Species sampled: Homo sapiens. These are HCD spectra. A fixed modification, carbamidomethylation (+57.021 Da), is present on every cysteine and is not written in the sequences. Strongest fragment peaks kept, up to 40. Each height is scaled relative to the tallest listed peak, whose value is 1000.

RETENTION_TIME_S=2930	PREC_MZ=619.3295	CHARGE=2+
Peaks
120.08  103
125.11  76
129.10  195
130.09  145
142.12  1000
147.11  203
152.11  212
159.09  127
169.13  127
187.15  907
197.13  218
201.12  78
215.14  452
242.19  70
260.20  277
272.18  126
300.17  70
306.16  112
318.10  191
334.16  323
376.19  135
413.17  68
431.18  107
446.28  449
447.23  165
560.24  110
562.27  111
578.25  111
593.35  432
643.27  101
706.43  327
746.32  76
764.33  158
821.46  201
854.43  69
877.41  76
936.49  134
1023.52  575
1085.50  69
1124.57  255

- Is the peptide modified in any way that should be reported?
  No modification to report.

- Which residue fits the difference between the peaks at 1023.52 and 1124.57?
  Spacing 101.05 -> threonine (T), residue mass 101.05.

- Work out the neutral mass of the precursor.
  1236.644 Da, from (m/z − 1.00728) × 2.

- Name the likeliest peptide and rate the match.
  ITSDDIFWLK [0.99]

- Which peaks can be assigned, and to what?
  120.08 is Imm-F | 129.10 is y1-H2O+ | 130.09 is y1-NH3+ | 147.11 is y1+ | 159.09 is Imm-W | 187.15 is a2+ | 197.13 is b2-H2O+ | 215.14 is b2+ | 242.19 is y2-H2O+ | 260.20 is y2+ | 272.18 is int. WL-CO | 300.17 is int. WL | 306.16 is int. FW-CO | 318.10 is int. SDD | 334.16 is int. FW | 376.19 is int. DIF | 431.18 is int. SDDI | 446.28 is y3+ | 562.27 is int. DIFW | 593.35 is y4+ | 706.43 is y5+ | 821.46 is y6+ | 936.49 is y7+ | 1023.52 is y8+ | 1124.57 is y9+

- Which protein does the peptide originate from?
  Thioredoxin reductase 2, mitochondrial (TXNRD2, Q9NNW7), residues 206 to 215.

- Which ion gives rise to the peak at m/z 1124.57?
  m/z 1124.57 corresponds to y9+, i.e. the last 9 residues (TSDDIFWLK), charge 1+.

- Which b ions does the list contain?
  b2.

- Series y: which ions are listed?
  y1, y2, y3, y4, y5, y6, y7, y8 and y9.